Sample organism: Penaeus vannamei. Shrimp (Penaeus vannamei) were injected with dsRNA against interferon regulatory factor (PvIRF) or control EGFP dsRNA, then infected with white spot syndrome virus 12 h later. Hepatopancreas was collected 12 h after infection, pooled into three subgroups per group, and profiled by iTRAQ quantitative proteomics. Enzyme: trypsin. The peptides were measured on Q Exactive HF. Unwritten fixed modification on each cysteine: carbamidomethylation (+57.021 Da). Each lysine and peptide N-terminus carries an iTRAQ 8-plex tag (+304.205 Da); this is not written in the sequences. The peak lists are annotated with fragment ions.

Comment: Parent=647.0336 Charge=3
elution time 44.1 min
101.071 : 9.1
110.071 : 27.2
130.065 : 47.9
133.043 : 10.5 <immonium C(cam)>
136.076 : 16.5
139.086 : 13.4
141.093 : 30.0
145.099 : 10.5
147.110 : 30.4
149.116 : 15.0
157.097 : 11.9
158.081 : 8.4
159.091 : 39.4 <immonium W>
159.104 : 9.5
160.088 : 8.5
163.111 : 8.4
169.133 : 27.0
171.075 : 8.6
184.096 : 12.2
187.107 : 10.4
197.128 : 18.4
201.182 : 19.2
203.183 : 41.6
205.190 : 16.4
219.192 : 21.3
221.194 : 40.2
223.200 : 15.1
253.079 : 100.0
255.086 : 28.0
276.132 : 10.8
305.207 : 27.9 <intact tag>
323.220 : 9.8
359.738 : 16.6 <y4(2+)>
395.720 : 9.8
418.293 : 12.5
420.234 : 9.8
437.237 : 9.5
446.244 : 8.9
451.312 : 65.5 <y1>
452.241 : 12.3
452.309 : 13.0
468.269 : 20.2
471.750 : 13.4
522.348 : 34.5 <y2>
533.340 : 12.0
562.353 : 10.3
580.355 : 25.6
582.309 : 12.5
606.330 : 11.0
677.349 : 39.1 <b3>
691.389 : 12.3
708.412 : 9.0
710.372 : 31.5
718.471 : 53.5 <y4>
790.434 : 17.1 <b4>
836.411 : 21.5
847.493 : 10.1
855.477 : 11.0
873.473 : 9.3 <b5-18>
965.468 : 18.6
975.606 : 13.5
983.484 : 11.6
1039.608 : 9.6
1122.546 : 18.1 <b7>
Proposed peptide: GWEITCAVPVAK 0.65; or GWELTCAVPVAK 0.35
I/L variants: identical fragment masses.